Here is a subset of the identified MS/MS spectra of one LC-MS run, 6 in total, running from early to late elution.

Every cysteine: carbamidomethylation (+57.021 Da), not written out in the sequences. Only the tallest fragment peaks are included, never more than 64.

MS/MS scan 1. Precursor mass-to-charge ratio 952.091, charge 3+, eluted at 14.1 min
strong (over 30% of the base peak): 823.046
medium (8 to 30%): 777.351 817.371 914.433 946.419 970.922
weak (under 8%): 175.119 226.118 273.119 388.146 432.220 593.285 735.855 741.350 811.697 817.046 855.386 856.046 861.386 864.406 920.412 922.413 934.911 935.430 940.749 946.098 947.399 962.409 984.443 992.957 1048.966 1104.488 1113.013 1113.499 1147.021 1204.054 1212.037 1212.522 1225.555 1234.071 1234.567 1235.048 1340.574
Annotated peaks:
ion	m/z
y1	175.119
internal PQ	226.118
b3	273.119
b4	388.146
y3	432.220
y9^2	593.285
y11^2	735.855
y20^3	861.386
y13^2	864.406
y7	914.433
y14-17^2	920.412
parent-17^3	946.419
b16-17^2	962.409
b16^2	970.922
y15-17^2	984.443
y15^2	992.957
y16-17^2	1048.966
b20^2	1212.037
y19-17^2	1225.555
y19^2	1234.071
y19^2 iso1	1234.567
b22^2	1340.574
Putative peptide: SGQDPQQEQEQERERDPQQEQER
Posterior probability: 90%
Runners-up: none

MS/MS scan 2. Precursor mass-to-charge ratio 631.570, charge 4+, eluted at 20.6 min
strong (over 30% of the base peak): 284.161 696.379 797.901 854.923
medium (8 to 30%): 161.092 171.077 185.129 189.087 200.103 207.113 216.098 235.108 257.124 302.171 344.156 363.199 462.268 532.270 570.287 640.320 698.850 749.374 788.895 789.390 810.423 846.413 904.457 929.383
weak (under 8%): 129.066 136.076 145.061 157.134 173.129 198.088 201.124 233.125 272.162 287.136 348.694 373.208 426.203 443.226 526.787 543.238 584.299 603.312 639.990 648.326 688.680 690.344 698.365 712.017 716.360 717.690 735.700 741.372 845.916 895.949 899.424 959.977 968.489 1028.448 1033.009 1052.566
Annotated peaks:
ion	m/z
internal GA	129.066
internal SG	145.061
internal LA-28	157.134
a2	161.092
b2-18	171.077
internal SL-28	173.129
internal LA	185.129
b2	189.087
internal ASG-18	198.088
internal AQ	200.103
internal SL	201.124
internal ASG	216.098
internal GAQ	257.124
internal SLA	272.162
b3-18	284.161
internal ASGA	287.136
b3	302.171
internal SGAQ	344.156
y6^2	348.694
y3	363.199
b4	373.208
y4	462.268
y9^2	526.787
y14^3	532.270
internal PTTQD	543.238
y15^3	570.287
y10^2	584.299
y16^3	603.312
y11^2	648.326
y19^3	688.680
y12-17^2	690.344
y6	696.379
y12^2	698.850
b8	716.360
y20^3	717.690
y21^3	741.372
y13^2	749.374
y14-18^2	788.895
y14-17^2	789.390
y14^2	797.901
y7	810.423
y15-18^2	845.916
y15-17^2	846.413
y15^2	854.923
y16-17^2	895.949
y16^2	904.457
y17-17^2	959.977
y17^2	968.489
y9	1052.566
Putative peptide: TSLASGAQVNPTTQDNKNPHVTSR
Posterior probability: 99%
Runners-up: none

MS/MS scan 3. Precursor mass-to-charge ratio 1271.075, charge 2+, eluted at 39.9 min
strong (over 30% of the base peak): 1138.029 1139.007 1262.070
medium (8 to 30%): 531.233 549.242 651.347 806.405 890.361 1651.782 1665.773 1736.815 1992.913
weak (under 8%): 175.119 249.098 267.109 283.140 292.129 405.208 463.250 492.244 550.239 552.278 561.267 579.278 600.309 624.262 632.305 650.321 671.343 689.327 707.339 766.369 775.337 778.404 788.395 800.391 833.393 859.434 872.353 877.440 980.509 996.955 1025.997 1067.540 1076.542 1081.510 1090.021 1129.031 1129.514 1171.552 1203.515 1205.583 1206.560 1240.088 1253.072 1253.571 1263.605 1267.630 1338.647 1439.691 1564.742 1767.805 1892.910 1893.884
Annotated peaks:
ion	m/z
y1	175.119
b2-18	249.098
b2	267.109
internal PGQ	283.140
y3	405.208
b5-18	531.233
b5	549.242
y4	552.278
internal PGQPED	624.262
y5	651.347
y6	766.369
b7	775.337
b8-18	872.353
b8	890.361
y8	980.509
y18^2	996.955
y9	1067.540
y21-18^2	1129.031
y21-17^2	1129.514
y21^2	1138.029
b11	1203.515
y22^2	1206.560
parent-18^2	1262.070
y11	1267.630
y12	1338.647
y14	1564.742
y15	1651.782
y18	1992.913
Putative peptide: EHPGQPEDSPEAEASTLDVFTER
Posterior probability: 99%
Runners-up: none

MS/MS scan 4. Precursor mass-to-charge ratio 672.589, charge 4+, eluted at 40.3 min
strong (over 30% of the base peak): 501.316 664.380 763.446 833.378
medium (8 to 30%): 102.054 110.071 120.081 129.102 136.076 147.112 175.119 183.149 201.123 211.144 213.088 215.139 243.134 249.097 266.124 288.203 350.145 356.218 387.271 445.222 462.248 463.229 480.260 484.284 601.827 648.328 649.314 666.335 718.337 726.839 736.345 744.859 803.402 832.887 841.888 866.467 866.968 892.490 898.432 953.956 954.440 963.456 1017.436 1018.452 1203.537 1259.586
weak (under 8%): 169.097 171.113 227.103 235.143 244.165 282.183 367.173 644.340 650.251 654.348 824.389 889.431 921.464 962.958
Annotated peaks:
ion	m/z
imm(E)	102.054
imm(H)	110.071
imm(Y)	136.076
y1	175.119
internal PD	213.088
internal TI	215.139
internal LE	243.134
b2-17	249.097
b2	266.124
y2	288.203
b3-17	350.145
b3	367.173
y3	387.271
b4-18	462.248
b4-17	463.229
b4	480.260
y4-17	484.284
y4	501.316
y11-17^2	644.340
b5-18	648.328
b5-17	649.314
y5	664.380
b5	666.335
b13-18^2	726.839
y6	763.446
b15-18^2	832.887
b15^2	841.888
b16-18^2	889.431
y7	892.490
b16^2	898.432
b17-18^2	953.956
b17-17^2	954.440
b17^2	962.958
b17^2 iso1	963.456
Putative peptide: QHTIWPSPHQGNSPDLEVYNVIR
Posterior probability: 99%
Runners-up: none

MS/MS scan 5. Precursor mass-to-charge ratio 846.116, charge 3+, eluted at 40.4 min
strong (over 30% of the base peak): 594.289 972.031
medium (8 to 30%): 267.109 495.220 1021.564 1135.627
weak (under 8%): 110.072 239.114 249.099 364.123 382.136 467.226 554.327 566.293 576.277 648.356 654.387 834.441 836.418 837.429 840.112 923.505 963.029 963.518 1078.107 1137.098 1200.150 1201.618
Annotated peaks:
ion	m/z
imm(H)	110.072
a2	239.114
b2-18	249.099
b2	267.109
b3-18	364.123
b3	382.136
a4	467.226
b4	495.220
y9^2	554.327
a5	566.293
b5-18	576.277
b5	594.289
y11^2	654.387
parent-18^3	840.112
y17^2	923.505
y18-18^2	963.029
y18-17^2	963.518
y18^2	972.031
y19^2	1021.564
y20^2	1078.107
y21^2	1135.627
y22^2	1200.150
Putative peptide: HEDLVPPAGSPELSPPQPLFRPR
Posterior probability: 90%
Runners-up: none

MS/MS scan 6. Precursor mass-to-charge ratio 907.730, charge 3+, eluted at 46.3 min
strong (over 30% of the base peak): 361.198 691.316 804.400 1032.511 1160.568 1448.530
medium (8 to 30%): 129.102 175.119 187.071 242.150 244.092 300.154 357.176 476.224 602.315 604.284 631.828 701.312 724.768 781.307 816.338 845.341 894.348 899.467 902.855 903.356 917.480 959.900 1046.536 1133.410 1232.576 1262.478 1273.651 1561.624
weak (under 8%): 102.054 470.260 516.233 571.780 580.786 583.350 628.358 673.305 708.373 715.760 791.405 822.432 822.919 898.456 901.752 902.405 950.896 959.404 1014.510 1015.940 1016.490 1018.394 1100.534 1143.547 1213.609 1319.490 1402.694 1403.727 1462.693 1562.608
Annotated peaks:
ion	m/z
imm(E)	102.054
y1	175.119
internal AD	187.071
internal LQ	242.150
internal EN	244.092
internal GEL	300.154
internal LQD	357.176
y2	361.198
internal LQDL	470.260
y3	476.224
b4	516.233
y9-18^2	571.780
y9^2	580.786
y4	604.284
y5-18	673.305
y5	691.316
b6	701.312
b13-18^2	715.760
b13^2	724.768
b14^2	781.307
y6	804.400
b7	816.338
b15^2	845.341
b16-17^2	894.348
y7-18	899.467
b16^2	902.855
b16^2 iso1	903.356
y7	917.480
b17^2	959.404
b17^2 iso1	959.900
y8-18	1014.510
b18^2	1015.940
b9	1018.394
y8	1032.511
b10	1133.410
y9-17	1143.547
y9	1160.568
b11	1262.478
y10	1273.651
b12	1319.490
y11	1402.694
b13	1448.530
b14	1561.624
Putative peptide: KEEENADSDDEGELQDLLSQDWR
Posterior probability: 99%
Runners-up: none

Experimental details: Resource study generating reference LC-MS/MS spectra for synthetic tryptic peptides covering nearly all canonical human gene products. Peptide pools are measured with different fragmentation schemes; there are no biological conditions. Sample conditions: run type: standard. Fragmentation was carried out by HCD. Sample: chemically synthesised peptides.